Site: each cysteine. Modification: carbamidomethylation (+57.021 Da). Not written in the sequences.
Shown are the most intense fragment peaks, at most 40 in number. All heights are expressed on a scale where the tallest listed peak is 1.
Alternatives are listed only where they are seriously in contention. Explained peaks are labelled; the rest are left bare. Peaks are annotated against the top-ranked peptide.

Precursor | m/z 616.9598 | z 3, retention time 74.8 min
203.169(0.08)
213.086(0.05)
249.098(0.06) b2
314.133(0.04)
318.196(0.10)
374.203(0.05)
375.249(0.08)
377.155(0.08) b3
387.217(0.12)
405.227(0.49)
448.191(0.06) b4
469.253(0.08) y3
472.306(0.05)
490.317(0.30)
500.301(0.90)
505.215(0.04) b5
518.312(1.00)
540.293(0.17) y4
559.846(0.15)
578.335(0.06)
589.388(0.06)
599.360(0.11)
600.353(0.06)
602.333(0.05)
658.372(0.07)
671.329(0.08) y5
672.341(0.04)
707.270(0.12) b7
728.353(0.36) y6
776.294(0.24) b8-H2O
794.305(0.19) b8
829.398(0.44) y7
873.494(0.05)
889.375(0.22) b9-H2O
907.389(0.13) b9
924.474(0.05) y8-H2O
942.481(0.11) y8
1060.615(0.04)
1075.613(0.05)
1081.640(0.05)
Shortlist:
  (pyro)-QHQAGSDSLLTGMAFFR | confident, 99%
PTMs: cyclisation to pyroglutamate on the N-terminus
Precursor mass error: -2.6 ppm
Matched intensity: 38%
Backbone bonds with an ion: 12 of 16
Stretches of unproven order: Q1-H2, S6-D7, F15-R17

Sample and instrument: In terms of species, the sample is from Homo sapiens. The sample: strain: BT-474; material: cultured breast cancer cells; extract: full proteome, hydrophilic strong anion exchange fractionation; fraction: 6. Digestion of the proteins employed trypsin. Fragmentation was carried out by HCD.